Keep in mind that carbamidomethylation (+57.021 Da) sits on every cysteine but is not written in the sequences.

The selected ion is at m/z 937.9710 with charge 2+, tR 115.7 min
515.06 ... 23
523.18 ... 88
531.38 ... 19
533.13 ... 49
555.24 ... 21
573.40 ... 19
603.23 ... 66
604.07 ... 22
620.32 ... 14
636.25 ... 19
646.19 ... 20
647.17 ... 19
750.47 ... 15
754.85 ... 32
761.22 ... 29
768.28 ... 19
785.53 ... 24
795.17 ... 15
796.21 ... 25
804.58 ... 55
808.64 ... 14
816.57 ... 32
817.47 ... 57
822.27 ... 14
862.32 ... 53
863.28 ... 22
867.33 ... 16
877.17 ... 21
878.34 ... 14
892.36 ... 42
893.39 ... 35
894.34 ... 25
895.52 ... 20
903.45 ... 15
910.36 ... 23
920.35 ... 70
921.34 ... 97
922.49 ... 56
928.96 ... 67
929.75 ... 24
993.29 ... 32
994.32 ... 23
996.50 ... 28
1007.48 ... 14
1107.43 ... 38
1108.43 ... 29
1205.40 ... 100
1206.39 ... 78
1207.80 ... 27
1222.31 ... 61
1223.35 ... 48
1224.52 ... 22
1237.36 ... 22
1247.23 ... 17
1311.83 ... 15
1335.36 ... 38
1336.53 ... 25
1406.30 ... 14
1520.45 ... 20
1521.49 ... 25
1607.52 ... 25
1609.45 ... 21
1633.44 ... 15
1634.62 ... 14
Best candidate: QIINAIDNMTDIEQEK, 99%
Intensity explained: 37%
Bonds covered: 10 of 15
Taxon: Escherichia coli
Neutral mass: 1873.927 Da
Assignments:
515.06 ... 23 y4-18
523.18 ... 88 b5-17
531.38 ... 19 none
533.13 ... 49 y4
555.24 ... 21 none
573.40 ... 19 none
603.23 ... 66 none
604.07 ... 22 none
620.32 ... 14 none
636.25 ... 19 b6-17
646.19 ... 20 y5
647.17 ... 19 none
750.47 ... 15 none
754.85 ... 32 none
761.22 ... 29 y6
768.28 ... 19 b7
785.53 ... 24 none
795.17 ... 15 none
796.21 ... 25 none
804.58 ... 55 none
808.64 ... 14 none
816.57 ... 32 none
817.47 ... 57 y14^2
822.27 ... 14 none
862.32 ... 53 y7
863.28 ... 22 y7 iso1
867.33 ... 16 none
877.17 ... 21 none
878.34 ... 14 none
892.36 ... 42 none
893.39 ... 35 none
894.34 ... 25 none
895.52 ... 20 none
903.45 ... 15 none
910.36 ... 23 none
920.35 ... 70 none
921.34 ... 97 none
922.49 ... 56 none
928.96 ... 67 p-18^2
929.75 ... 24 none
993.29 ... 32 y8
994.32 ... 23 y8 iso1
996.50 ... 28 none
1007.48 ... 14 none
1107.43 ... 38 y9
1108.43 ... 29 y9 iso1
1205.40 ... 100 none
1206.39 ... 78 none
1207.80 ... 27 none
1222.31 ... 61 y10
1223.35 ... 48 y10 iso1
1224.52 ... 22 none
1237.36 ... 22 none
1247.23 ... 17 none
1311.83 ... 15 none
1335.36 ... 38 y11
1336.53 ... 25 y11 iso1
1406.30 ... 14 none
1520.45 ... 20 y13
1521.49 ... 25 none
1607.52 ... 25 none
1609.45 ... 21 none
1633.44 ... 15 none
1634.62 ... 14 none

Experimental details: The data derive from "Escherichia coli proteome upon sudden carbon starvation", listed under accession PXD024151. The sample under study is from Escherichia coli. The sample: material: cells. Peptides were produced with trypsin as the protease. These are CID spectra acquired on LTQ Orbitrap Elite. The fragment scans are low resolution (about ±0.5 m/z).